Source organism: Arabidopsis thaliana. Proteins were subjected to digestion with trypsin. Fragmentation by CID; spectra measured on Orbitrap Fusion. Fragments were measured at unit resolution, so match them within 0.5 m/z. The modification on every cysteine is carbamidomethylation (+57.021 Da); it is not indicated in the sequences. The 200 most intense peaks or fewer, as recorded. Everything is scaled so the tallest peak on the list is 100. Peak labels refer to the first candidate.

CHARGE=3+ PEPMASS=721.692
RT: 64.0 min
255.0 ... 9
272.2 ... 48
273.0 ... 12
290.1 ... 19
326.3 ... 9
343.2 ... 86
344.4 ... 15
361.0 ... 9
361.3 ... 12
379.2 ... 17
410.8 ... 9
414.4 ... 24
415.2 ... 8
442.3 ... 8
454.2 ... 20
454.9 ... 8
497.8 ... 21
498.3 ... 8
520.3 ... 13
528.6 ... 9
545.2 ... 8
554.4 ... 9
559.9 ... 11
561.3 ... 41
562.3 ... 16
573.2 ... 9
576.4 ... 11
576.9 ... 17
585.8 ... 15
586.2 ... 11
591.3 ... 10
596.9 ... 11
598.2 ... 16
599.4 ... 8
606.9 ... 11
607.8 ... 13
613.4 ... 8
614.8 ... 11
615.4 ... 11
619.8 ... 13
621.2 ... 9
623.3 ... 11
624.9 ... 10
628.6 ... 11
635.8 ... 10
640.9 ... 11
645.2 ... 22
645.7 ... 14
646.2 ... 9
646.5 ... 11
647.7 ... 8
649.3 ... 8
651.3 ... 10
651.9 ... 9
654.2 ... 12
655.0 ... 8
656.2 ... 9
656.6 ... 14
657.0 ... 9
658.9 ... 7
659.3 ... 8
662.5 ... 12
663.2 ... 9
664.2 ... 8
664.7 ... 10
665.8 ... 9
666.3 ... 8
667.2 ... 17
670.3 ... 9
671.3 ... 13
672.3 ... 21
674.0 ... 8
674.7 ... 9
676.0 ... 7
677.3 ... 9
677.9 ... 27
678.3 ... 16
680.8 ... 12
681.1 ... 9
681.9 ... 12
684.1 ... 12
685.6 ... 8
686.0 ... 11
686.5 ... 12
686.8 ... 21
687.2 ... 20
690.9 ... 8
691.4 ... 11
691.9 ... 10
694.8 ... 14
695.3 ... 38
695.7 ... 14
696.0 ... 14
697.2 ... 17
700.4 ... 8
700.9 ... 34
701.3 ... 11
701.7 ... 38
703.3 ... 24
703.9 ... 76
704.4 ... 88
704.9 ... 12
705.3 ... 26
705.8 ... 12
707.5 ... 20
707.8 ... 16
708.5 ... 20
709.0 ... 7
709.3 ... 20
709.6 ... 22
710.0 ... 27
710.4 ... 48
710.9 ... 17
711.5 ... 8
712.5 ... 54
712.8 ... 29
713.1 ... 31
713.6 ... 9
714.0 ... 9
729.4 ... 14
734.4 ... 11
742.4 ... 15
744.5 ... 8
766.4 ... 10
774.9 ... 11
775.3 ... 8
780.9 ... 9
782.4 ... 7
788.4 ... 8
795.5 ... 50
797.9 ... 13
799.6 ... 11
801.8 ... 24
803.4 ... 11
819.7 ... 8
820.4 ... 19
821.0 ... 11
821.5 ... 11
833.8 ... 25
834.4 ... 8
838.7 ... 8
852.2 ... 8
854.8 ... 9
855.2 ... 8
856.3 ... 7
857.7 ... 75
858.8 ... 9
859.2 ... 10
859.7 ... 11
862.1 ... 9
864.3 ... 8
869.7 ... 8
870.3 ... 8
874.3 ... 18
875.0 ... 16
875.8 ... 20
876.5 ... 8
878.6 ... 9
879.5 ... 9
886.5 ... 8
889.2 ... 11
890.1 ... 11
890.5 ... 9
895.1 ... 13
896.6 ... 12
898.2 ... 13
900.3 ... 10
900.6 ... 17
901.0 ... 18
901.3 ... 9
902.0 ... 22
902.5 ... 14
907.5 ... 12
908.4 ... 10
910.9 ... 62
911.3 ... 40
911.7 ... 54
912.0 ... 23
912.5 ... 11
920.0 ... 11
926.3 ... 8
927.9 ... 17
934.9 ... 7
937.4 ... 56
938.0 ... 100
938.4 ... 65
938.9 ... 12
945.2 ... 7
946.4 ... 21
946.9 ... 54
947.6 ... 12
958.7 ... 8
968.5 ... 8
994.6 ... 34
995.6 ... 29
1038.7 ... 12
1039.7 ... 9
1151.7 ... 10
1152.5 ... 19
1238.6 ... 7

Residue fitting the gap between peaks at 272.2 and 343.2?
The residue matching the gap of 71.0 is alanine (A), residue mass 71.0.

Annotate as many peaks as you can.
272.2: y2 +PR, 343.2: y3 +A, 414.4: y4 +A, 561.3: y5 +F, 820.4: y7 +VC, 907.5: y8 +S, 994.6: y9 +S, 497.8: y9++, 554.4: y10++ +I, 889.2: y16++, 937.4: y17++ +P, 290.1: b2 +EC, 615.4: b5 +PLD, 910.9: b16++, 946.9: b17++ +A, 1238.6: b11-H2O, 700.4: a6, 562.3: y5 isotope

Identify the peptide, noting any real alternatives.
ECPLDLKEAISSVCFAAPR (prob. 99%)

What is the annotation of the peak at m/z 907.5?
m/z: 907.5 | Ion: y8 | Description: the last 8 residues (SVCFAAPR), charge 1+